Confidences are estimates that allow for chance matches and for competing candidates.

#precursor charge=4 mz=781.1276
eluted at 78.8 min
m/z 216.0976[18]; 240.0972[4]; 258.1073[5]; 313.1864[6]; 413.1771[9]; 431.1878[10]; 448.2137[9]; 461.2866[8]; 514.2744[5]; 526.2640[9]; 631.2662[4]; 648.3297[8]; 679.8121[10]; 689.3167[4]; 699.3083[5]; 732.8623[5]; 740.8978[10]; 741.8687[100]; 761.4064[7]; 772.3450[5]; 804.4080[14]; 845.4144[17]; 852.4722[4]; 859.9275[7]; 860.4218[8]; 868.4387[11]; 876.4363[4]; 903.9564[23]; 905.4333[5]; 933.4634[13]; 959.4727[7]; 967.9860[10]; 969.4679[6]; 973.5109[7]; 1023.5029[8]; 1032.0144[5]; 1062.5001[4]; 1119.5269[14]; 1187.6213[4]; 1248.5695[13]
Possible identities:
* NTNTINN(deam)GTQQQAQSMTTTIKPGDDWKK: 0.65
* NTNTIN(deam)NGTQQQAQSMTTTIKPGDDWKK: 0.10
Same sequence; the site is what is uncertain.
Precursor neutral mass: 3120.481 Da
Interpreted peaks for the first candidate:
216.0976 b2
413.1771 b4-H2O
431.1878 b4
461.2866 y3
526.2640 b5-H2O
699.3083 internal-PGDDWK
804.4080 y14 2+
845.4144 y7
859.9275 y15-NH3 2+
860.4218 y15-NH3 2+ 13C
868.4387 y15 2+
903.9564 y16 2+
959.4727 y17-NH3 2+
967.9860 y17 2+
969.4679 y26 3+
973.5109 y8
1023.5029 y18-NH3 2+
1032.0144 y18 2+

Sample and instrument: The study's record names Homo sapiens and Mus musculus. The digestion used trypsin. Spectrometer: Q Exactive.